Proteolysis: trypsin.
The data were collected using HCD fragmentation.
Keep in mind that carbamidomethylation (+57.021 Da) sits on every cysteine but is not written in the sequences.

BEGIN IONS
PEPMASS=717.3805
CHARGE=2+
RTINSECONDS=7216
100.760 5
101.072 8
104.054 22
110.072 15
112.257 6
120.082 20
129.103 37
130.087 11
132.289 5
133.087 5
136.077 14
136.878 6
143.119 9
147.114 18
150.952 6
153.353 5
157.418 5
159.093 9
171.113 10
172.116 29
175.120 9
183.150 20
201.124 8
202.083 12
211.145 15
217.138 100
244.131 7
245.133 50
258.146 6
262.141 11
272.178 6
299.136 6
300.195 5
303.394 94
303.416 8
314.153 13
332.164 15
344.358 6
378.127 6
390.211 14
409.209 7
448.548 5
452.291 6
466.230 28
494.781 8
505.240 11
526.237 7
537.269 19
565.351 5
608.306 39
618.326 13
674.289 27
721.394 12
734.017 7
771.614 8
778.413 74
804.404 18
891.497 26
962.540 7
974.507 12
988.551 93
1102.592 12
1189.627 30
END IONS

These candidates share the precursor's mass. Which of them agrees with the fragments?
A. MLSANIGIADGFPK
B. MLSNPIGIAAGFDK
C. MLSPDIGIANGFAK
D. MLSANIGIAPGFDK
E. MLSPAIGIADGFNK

Pick B, MLSNPIGIAAGFDK. The b and y ions that match come to 5 for A, 15 for B, 5 for C, 8 for D and 5 for E.

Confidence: confident
Annotation: 104.054 imm. M, 120.082 imm. F, 129.103 y1-H2O, 130.087 y1-NH3, 143.119 internal-IG-CO, 147.114 y1, 171.113 internal-IG, 183.150 internal-PI-CO, 201.124 internal-LS, 202.083 internal-SN, 211.145 internal-PI, 217.138 a2, 244.131 y2-H2O, 245.133 b2, 262.141 y2, 299.136 internal-SNP, 314.153 b3-H2O, 332.164 b3, 409.209 y3, 452.291 internal-PIGIA, 466.230 y4, 494.781 y10²⁺, 526.237 b5-NH3, 537.269 y5, 608.306 y6, 721.394 y7, 778.413 y8, 891.497 y9, 988.551 y10, 1102.592 y11, 1189.627 y12